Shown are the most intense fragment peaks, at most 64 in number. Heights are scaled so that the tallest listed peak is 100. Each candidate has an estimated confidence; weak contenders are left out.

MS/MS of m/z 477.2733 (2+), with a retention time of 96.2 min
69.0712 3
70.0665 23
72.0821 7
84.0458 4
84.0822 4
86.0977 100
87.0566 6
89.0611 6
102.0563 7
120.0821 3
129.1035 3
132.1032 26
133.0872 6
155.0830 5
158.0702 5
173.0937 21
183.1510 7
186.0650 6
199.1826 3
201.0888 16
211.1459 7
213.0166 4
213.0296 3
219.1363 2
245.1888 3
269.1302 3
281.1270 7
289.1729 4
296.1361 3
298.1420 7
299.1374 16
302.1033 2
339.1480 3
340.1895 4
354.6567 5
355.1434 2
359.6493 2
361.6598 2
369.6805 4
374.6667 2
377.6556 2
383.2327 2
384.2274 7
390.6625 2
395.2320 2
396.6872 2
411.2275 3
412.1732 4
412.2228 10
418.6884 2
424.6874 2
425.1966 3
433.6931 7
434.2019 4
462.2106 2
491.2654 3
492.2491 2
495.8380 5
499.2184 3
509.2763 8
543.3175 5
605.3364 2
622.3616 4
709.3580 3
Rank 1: AEPLPSNIL - 90%
Modified residues: none
Mass error: +9.5 ppm
Intensity explained: 67%
Backbone bonds with an ion: 5 of 8
Precursor neutral mass: 952.532 Da
Residues the ladder does not order: A1-E2, P5-N7
Labelled peaks: immonium P 70.07; immonium E-H2O 84.05; immonium L/I 86.10; immonium N 87.06; immonium E 102.06; y(1) 132.10; a(2) 173.09; internal PL-CO 183.15; b(2) 201.09; internal PL 211.15; y(2) 245.19; internal PSN-H2O 281.13; b(3) 298.14; internal PSN 299.14; internal EPL 340.19; a(4) 383.23; internal PLPS 395.23; b(4) 411.23; internal LPSN 412.22; internal PLPSN 509.28; y(5) 543.32; internal PLPSNI 622.36; b(7) 709.36

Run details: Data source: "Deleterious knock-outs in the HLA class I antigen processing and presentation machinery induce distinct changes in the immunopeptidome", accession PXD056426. Taxonomy: Homo sapiens. Note that the peptides were measured with no protease digestion. Fragment spectra were generated by HCD and measured on Q Exactive HF.